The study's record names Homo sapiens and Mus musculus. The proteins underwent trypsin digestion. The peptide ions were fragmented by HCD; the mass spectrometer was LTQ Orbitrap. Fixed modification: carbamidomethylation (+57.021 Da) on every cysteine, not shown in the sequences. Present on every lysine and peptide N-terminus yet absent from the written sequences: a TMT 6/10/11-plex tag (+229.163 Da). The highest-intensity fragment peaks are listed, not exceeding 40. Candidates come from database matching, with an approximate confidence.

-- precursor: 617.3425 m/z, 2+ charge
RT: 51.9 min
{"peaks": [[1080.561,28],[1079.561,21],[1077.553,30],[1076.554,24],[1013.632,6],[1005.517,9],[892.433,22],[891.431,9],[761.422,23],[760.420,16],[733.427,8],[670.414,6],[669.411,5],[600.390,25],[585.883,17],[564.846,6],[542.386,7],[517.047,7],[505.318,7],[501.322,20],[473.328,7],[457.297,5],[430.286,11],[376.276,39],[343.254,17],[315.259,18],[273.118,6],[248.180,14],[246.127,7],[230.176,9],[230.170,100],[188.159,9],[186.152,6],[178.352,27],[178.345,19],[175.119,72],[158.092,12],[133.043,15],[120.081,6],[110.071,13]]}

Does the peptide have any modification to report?
Nope.

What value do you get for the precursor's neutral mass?
Take the m/z, subtract 1.00728, multiply what remains by 2, and you get 1232.670 Da.

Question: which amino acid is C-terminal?
R, arginine.

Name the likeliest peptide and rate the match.
LSAVCIADR (confidence 0.99)

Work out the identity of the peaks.
| m/z | ion |
|---|---|
| 230.170 | whole tag |
| 175.119 | y1 |
| 600.390 | b4 |
| 501.322 | b3 |
| 315.259 | a1 |
| 343.254 | b1 |
| 760.420 | b5 |
| 133.043 | C(cam) immonium |
| 158.092 | y1-NH3 |
| 430.286 | b2 |
| 891.431 | y8 |
| 473.328 | a3 |
| 273.118 | y2-NH3 |

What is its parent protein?
Probable ATP-dependent RNA helicase DHX40 (DHX40, Q8IX18, Homo sapiens), residues 29 to 37.

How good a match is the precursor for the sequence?
Error -3.7 ppm vs. calculated m/z 617.3448.

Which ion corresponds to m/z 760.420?
The peak at m/z 760.420 is assigned to b5, which represents the first 5 residues (LSAVC), charge 1+.

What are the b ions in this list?
b1, b2, b3, b4 and b5.